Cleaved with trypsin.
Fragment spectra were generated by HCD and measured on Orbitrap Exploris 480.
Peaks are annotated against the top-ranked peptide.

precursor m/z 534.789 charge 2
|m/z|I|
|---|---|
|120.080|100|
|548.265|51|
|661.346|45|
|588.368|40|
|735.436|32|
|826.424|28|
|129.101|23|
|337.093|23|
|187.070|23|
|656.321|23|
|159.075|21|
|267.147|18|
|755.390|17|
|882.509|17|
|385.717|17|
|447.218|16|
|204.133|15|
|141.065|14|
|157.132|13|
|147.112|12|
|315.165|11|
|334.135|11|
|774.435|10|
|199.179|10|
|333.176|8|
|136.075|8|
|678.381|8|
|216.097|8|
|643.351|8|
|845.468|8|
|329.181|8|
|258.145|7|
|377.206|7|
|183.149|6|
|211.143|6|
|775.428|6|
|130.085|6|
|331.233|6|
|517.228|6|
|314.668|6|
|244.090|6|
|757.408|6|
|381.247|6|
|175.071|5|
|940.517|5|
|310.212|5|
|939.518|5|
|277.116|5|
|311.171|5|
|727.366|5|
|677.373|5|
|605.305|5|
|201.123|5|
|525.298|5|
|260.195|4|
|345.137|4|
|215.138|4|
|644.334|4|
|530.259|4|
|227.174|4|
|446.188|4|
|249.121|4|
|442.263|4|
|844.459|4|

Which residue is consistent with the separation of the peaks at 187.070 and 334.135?
Observed difference: 147.065. Matching residue: phenylalanine (F). Residue mass: 147.068.

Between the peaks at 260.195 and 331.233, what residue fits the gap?
The residue mass of alanine (A) is 71.037, which matches the gap of 71.038.

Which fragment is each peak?
m/z 120.080: imm(F)
m/z 129.101: y1-H2O
m/z 130.085: y1-NH3
m/z 147.112: y1
m/z 159.075: a2
m/z 187.070: b2
m/z 258.145: internal GTV
m/z 260.195: y2
m/z 329.181: internal GTVA
m/z 331.233: y3
m/z 334.135: b3
m/z 588.368: y6
m/z 735.436: y7
m/z 882.509: y8

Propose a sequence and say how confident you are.
GEFFGTVAIK
Conf.: 99%
Runners-up: none

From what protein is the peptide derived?
Raf homolog serine/threonine-protein kinase (lin-45, Q07292), residues 498 to 507.

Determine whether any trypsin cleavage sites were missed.
No site was missed.

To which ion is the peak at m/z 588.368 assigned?
The ion y6 gives the peak at m/z 588.368; it corresponds to the last 6 residues (GTVAIK), charge 1+.

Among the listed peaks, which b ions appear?
b2 and b3.